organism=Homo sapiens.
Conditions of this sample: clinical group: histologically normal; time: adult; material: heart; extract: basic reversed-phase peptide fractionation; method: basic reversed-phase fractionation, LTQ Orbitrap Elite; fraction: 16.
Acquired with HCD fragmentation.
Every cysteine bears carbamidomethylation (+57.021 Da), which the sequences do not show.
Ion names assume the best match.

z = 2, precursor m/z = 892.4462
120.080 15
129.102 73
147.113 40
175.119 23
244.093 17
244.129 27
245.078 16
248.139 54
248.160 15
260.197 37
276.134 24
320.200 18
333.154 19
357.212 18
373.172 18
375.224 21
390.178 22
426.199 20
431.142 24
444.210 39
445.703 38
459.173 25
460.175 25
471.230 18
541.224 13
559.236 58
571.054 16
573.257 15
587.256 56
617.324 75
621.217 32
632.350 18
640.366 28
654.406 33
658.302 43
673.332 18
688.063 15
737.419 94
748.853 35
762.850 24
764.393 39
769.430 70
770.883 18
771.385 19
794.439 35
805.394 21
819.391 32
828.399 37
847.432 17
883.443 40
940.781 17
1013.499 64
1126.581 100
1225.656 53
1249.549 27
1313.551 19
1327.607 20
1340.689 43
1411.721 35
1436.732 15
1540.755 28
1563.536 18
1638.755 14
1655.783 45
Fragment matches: 147.11 [y1], 260.20 [y2], 654.41 [y5], 769.43 [y6], 1013.50 [y8], 1126.58 [y9], 1225.66 [y10], 1340.69 [y11], 1411.72 [y12], 1540.76 [y13], 770.88 [y13^2], 1655.78 [y14], 828.40 [y14^2], 244.13 [b2], 373.17 [b3], 444.21 [b4], 559.24 [b5], 658.30 [b6], 771.39 [b7], 762.85 [b13^2], 819.39 [b14^2], 129.10 [y1-H2O], 1638.76 [y14-NH3], 426.20 [b4-H2O], 541.22 [b5-H2O], 883.44 [prec-H2O^2], 245.08 [internal DE], 431.14 [internal DEAD]
Peptide call: KDEADVLEDDRTHIK, high, 99%
Calculated monoisotopic mass: 1782.8748 Da
Explained intensity: 52%
Bonds covered: 11 of 14
Protein: Titin (TTN, Q8WZ42)
Protein positions: 17781-17795
Species: Homo sapiens
Residues whose order the peaks leave open: E8-D9, R11-H13